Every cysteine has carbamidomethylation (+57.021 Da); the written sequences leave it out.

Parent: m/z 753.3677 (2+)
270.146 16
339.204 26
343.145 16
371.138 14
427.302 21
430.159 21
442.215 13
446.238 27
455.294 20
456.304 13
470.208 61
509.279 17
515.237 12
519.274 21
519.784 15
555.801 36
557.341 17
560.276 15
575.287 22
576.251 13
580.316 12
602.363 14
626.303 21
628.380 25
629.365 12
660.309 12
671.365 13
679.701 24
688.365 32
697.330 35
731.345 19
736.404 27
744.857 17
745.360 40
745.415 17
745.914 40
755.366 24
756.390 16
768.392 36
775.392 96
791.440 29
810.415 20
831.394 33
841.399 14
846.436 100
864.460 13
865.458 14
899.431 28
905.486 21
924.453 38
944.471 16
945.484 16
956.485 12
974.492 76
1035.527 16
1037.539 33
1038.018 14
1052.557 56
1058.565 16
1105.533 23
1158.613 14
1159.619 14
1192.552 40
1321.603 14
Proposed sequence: ALESMQASLEAEAR
Assignment confidence: 0.99
Formula: C61H104N18O24S
Observed mass: 1504.721 Da
Peak identities: 446.238 y4, 575.287 y5, 688.365 y6, 775.392 y7, 846.436 y8, 974.492 y9, 1105.533 y10, 1192.552 y11, 1321.603 y12, 660.309 b6, 731.345 b7, 956.485 y9-H2O, 744.857 prec-NH3²⁺

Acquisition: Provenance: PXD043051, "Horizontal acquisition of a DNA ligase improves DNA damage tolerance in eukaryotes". Sample source (organism): Adineta vaga. Protein digestion was performed with trypsin. Note that the instrument was timsTOF Pro.